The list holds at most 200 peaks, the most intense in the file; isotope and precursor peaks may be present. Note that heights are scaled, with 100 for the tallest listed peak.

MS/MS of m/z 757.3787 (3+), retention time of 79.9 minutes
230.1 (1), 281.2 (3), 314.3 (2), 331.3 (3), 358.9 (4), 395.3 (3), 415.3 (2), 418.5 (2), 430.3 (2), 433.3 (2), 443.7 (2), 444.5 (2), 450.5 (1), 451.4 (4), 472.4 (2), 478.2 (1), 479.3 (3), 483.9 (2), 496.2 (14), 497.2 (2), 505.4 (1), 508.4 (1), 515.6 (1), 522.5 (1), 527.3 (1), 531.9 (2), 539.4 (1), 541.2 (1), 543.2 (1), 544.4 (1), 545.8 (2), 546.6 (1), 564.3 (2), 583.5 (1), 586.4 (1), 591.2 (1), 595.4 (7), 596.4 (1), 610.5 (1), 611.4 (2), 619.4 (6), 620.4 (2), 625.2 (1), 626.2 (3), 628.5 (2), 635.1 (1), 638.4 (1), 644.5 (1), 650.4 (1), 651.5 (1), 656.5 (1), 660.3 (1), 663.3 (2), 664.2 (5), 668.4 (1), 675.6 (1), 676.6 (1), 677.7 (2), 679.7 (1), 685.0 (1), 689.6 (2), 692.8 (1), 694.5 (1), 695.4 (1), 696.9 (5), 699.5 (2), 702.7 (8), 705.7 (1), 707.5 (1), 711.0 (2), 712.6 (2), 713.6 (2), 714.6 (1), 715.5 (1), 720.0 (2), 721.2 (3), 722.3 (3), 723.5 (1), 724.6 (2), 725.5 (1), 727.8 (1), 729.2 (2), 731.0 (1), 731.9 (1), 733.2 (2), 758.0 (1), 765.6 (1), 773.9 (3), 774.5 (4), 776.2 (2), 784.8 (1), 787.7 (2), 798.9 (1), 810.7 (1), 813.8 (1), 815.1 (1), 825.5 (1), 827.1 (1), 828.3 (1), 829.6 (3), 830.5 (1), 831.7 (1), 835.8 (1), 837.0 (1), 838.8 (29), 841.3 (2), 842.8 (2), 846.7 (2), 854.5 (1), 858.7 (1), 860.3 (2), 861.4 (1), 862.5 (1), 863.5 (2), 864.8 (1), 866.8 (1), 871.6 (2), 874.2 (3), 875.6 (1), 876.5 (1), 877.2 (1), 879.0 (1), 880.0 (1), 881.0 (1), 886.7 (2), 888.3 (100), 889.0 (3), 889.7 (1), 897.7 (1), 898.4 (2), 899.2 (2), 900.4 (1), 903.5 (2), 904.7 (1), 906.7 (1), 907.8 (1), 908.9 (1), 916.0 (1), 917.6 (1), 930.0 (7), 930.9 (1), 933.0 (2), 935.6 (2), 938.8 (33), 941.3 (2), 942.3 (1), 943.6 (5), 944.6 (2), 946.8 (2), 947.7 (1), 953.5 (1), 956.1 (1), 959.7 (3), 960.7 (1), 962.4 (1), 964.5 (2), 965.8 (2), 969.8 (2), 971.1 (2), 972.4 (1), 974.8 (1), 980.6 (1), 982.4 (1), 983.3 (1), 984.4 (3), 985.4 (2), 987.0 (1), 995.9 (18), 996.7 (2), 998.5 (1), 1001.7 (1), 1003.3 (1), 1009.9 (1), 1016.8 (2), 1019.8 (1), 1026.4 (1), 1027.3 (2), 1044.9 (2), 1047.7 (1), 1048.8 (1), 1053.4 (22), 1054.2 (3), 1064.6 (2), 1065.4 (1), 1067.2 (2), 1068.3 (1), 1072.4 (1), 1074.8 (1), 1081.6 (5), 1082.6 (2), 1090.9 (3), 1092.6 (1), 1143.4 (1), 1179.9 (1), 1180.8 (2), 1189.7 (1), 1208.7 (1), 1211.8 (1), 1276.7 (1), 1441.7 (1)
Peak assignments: 888.3: b14++ | 938.8: b15++ | 838.8: b13++ | 1053.4: b17++ | 995.9: b16++ | 496.2: y4 | 619.4: b3 | 943.6: b7 | 1081.6: y9 | 395.3: y3 | 281.2: y2 | 773.9: b12++ | 829.6: b5 | 479.3: y4-NH3 | 497.2: y4 iso1 | 620.4: b3 iso1 | 886.7: b6 | 944.6: b7 iso1 | 1082.6: y9 iso1 | 830.5: b5 iso1
Best candidate: [iTRAQ8plex]-SINPLGGFVHYGEVTNDF, probability 90%
Molecular formula: C97[13C]7H152N25[15N]O31
Monoisotopic mass: 2269.1322 Da
Mass error: -7.9 ppm
Cleavages seen: 11 of 17
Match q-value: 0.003
Neutral mass: 2269.114 Da
Residues whose order the peaks leave open: S1-N3, P4-L5, F8-V9, H10-G12

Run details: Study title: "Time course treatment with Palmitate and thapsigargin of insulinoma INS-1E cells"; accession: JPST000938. This one is from Rattus rattus. Recorded for this sample: material: INS-1E insulinoma cells; strain: INS-1E. Digestion: trypsin. Recorded with CID fragmentation (instrument: LTQ Orbitrap Velos). The fragment scans are low resolution (about ±0.5 m/z).